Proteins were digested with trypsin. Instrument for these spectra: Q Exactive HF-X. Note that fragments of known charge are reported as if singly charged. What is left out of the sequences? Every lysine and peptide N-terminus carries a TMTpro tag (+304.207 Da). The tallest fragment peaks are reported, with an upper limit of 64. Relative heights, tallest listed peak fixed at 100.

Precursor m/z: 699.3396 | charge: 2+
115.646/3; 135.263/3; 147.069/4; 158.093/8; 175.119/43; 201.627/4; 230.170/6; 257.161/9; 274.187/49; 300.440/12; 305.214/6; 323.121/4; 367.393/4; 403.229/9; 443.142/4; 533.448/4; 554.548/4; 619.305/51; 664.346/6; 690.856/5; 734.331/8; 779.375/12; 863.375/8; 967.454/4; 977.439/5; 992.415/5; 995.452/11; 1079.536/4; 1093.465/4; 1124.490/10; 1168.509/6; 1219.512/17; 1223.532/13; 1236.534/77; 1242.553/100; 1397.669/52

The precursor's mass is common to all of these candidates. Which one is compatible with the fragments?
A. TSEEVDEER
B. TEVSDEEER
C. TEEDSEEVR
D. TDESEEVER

C. b and y ion matches: 2 for A, 3 for B, 11 for C and 4 for D.

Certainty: secure, 99%
Peak assignments: 175.119 is y1+; 274.187 is y2+; 403.229 is y3+; 619.305 is y5+; 734.331 is y6+; 863.375 is y7+; 992.415 is y8+; 664.346 is b3+; 779.375 is b4+; 995.452 is b6+; 1124.490 is b7+; 158.093 is y1-NH3+; 257.161 is y2-NH3+; 977.439 is b6-H2O+; 967.454 is a6+; 1397.669 is precursor+; 305.214 is whole tag